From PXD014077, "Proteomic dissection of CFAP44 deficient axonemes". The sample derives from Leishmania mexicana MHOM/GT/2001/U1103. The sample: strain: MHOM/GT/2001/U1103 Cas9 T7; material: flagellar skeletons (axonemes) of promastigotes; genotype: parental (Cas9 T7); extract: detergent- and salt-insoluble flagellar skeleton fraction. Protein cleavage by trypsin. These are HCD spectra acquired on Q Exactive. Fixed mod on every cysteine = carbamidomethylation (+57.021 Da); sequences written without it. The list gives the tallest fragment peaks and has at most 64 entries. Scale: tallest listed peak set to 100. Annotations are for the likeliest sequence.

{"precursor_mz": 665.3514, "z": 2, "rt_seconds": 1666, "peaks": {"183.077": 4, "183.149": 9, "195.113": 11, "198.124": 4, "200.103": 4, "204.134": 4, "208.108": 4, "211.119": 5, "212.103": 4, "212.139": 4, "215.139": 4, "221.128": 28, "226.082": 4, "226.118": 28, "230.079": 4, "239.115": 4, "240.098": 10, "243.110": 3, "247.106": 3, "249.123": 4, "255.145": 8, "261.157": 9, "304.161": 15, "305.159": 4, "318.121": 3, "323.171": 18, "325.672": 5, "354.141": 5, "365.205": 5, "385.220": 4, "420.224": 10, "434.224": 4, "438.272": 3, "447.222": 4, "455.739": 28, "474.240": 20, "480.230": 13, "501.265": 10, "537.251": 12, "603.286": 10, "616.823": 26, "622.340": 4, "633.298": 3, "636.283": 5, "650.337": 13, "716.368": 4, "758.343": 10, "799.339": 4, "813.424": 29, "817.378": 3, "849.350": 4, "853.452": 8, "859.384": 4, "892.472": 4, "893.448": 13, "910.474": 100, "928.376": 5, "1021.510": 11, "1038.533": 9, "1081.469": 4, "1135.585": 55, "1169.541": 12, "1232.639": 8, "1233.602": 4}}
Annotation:
ion	m/z
b2	195.113
int. PQ-CO	198.124
int. PQ	226.118
int. GAN	243.110
int. PPQ	323.171
b4	420.224
y9²⁺	455.739
y5	474.240
y6	603.286
y12²⁺	616.823
y7	716.368
y8	813.424
y9-NH3	893.448
y9	910.474
y10-NH3	1021.510
y10	1038.533
y11	1135.585
y12	1232.639
Peptide: PPPQPPIEGGANR - very high, 99%
Error: +3.4 ppm | Intensity explained: 57% | Cleavages seen: 8 of 12 | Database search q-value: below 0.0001 | Species: Leishmania mexicana